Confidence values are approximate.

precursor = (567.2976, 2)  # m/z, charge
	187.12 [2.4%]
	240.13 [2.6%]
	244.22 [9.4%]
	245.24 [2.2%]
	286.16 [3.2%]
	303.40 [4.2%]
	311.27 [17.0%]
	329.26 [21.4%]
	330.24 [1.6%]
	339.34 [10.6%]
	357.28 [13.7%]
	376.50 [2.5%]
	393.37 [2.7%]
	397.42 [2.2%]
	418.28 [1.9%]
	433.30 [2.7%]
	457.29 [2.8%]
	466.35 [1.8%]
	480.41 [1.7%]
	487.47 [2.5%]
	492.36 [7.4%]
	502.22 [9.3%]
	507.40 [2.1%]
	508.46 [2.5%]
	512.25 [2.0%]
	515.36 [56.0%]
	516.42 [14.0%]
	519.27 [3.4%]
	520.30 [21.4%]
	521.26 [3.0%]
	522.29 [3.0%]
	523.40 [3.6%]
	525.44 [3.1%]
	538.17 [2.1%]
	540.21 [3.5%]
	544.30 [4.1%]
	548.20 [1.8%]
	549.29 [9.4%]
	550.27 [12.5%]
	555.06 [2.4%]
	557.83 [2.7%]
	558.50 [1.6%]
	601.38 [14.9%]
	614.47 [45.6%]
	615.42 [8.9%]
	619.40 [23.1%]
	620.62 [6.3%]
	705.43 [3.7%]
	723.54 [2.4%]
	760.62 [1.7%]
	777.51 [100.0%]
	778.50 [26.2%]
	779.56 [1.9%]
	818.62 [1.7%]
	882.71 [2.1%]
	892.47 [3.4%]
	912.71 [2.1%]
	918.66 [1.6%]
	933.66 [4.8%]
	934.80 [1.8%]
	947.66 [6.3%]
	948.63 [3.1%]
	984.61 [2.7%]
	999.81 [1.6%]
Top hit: ADGLYVPDGVK (firm, 99%)
Elemental formula: C51H80N12O17
Calculated monoisotopic mass: 1132.5764 Da
Mass error: +3.7 ppm
Intensity explained: 74%
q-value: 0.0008
Residues the ladder does not order: A1-D2, G9-K11
Interpreted peaks:
* 777.51 = y7
* 515.36 = y5
* 614.47 = y6
* 778.50 = y7 isotope
* 619.40 = b6
* 329.26 = a4
* 520.30 = b5
* 601.38 = b6-H2O
* 516.42 = y5 isotope
* 357.28 = b4
* 339.34 = b4-H2O
* 244.22 = b3
* 502.22 = b5-H2O
* 615.42 = y6 isotope
* 492.36 = a5
* 947.66 = y9
* 303.40 = y3
* 948.63 = y9 isotope
* 521.26 = b5 isotope
* 187.12 = b2
* 418.28 = y4

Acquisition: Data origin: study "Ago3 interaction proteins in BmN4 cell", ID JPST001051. Source organism: Bombyx mori. BmN4 lysate in Co-IP buffer with or without EDTA; anti-Ago3 antibody crosslinked to Protein G Dynabeads; SDS elution; nanoLC-MS/MS on LTQ Orbitrap Velos, positive mode, CID; Sequest HT search against UniProt Bombyx mori. Experimental condition: strain: BmN4; material: cell lysate; extract: anti-Ago3 immunoprecipitate. Cleavage enzyme: trypsin. Setup: LTQ Orbitrap Velos, CID. Low-resolution MS/MS; allow 0.5 m/z on fragment masses.